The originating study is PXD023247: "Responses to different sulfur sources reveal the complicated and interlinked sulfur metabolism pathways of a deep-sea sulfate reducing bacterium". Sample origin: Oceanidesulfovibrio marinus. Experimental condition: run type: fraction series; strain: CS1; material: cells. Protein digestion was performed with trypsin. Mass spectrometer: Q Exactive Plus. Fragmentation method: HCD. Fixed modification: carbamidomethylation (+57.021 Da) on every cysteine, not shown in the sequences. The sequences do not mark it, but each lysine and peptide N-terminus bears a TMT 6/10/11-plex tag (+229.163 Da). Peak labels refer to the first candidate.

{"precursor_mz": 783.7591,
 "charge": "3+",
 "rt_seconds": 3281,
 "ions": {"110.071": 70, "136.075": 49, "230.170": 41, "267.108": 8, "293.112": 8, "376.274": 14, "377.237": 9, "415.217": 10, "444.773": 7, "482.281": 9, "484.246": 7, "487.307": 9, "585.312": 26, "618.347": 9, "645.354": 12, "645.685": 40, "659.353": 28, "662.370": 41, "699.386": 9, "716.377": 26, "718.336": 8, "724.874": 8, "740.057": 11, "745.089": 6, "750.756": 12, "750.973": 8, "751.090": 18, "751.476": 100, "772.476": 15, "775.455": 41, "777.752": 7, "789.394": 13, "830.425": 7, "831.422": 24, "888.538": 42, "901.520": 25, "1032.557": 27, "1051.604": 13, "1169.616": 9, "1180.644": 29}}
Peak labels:
110.071,immonium H
136.075,immonium Y
230.170,cleaved tag
267.108,EH internal
293.112,YE internal
377.237,b1
415.217,y4
487.307,EK internal
585.312,y8++
618.347,MEK internal
659.353,b9++
662.370,b4
699.386,EKPD internal
724.874,b10++
772.476,y5
775.455,b5
777.752,precursor-H2O+++
789.394,b11++
888.538,b6
901.520,y6
1032.557,y7
1051.604,b7
1169.616,y8
1180.644,b8
Leading candidate: FLGDIIYEHMEKPDAI 0.99
Modified residues: only the fixed ones
Formula: C103[13C]8H171N21[15N]2O30S
Matched intensity: 64%
Bonds covered: 10 of 15
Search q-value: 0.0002
Observed mass: 2348.255 Da